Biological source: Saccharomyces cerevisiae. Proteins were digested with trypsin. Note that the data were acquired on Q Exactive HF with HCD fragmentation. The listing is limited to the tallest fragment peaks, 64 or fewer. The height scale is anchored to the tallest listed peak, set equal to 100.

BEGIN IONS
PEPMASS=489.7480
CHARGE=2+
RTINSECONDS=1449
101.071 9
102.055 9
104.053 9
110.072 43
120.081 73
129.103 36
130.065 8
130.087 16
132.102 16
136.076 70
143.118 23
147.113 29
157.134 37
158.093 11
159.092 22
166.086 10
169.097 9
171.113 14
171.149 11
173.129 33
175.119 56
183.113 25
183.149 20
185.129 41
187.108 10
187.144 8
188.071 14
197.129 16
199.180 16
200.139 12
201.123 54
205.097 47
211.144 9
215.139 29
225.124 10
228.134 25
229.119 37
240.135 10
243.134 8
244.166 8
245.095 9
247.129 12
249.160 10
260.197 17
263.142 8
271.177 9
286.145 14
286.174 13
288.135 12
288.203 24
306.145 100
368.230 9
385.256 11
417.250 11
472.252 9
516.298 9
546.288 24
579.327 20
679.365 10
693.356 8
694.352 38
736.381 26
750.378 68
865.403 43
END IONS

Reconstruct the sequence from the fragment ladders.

For the precursor at m/z 489.7480 in charge state 2+, the neutral mass is 977.481 Da.

Reading from the C-terminal end, the y series starts at water plus a proton (19.018):
y1 175.119: +156.101 = R
y2 288.203: +113.084 = L/I
y3 417.250: +129.047 = E
y4 546.288: +129.038 = E
y5 693.356: +147.068 = F
y6 750.378: +57.022 = G
y7 865.403: +115.025 = D
Mass difference, last y ion to MH+: 113.09 = L/I

LDGFEELR matches; calculated mass 977.482 Da. The ladders do not distinguish L from I.

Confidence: 99%
Marked peaks: imm. E = 102.055 | imm. F = 120.081 | y1-NH3 = 158.093 | y1 = 175.119 | a2 = 201.123 | b2 = 229.119 | y2-NH3 = 271.177 | y2 = 288.203 | y3 = 417.250 | y4 = 546.288 | y5 = 693.356 | y6 = 750.378 | y7 = 865.403